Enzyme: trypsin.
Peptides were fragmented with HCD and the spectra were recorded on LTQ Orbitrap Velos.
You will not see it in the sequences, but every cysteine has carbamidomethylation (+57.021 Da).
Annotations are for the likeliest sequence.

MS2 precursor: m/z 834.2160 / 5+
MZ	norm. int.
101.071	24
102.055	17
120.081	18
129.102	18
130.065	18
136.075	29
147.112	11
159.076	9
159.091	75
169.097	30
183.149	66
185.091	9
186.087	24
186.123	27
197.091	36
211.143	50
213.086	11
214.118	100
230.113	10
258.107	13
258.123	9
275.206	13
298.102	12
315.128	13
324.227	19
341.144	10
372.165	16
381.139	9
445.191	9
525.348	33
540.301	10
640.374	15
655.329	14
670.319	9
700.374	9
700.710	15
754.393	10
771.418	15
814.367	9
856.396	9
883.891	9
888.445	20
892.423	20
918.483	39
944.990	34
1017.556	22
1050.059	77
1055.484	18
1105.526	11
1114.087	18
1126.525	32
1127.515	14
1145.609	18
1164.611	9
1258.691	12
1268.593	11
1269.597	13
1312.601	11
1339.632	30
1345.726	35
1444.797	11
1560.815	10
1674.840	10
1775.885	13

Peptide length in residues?
Residues: 37.

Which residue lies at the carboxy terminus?
Lysine, symbol K.

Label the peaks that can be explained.
101.071 -> imm Q; 102.055 -> imm E; 120.081 -> imm F; 129.102 -> y1-H2O; 136.075 -> imm Y; 147.112 -> y1; 159.076 -> TG internal; 159.091 -> imm W; 169.097 -> AP internal; 183.149 -> PI-CO internal; 185.091 -> PS internal; 186.087 -> GQ internal; 186.123 -> a2; 197.091 -> b2-NH3; 211.143 -> PI internal; 214.118 -> b2; 230.113 -> QT internal; 258.107 -> QE internal; 258.123 -> AW internal; 275.206 -> y2; 315.128 -> GQE internal; 324.227 -> PIL internal; 372.165 -> WGQ internal; 445.191 -> LTDD internal; 525.348 -> y4; 540.301 -> PILTD internal; 640.374 -> y5; 655.329 -> PILTDD internal; 670.319 -> b12++; 700.374 -> y18+++; 700.710 -> y18+++ iso1; 754.393 -> y6-NH3; 771.418 -> y6; 888.445 -> y15++; 918.483 -> y7; 944.990 -> y16++; 1017.556 -> y8; 1050.059 -> y18++; 1105.526 -> b10; 1114.087 -> y20++; 1145.609 -> y9; 1164.611 -> y21++; 1258.691 -> y10; 1268.593 -> b11; 1269.597 -> b11 iso1; 1339.632 -> b12; 1345.726 -> y11; 1444.797 -> y12; 1674.840 -> y14; 1775.885 -> y15

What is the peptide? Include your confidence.
VNPSQTHNNLYAWGQETGAPILTDDVSLQVFMDHLKK
Confidence in the match: high

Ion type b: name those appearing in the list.
b2, b10, b11 and b12.

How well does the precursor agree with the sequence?
The theoretical m/z is 834.2179, which gives an error of -2.3 ppm.

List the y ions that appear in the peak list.
y1, y2, y4, y5, y6, y7, y8, y9, y10, y11, y12, y14, y15, y16, y18, y20 and y21.

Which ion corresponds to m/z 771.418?
m/z 771.418: y6, the last 6 residues (MDHLKK), charge 1+.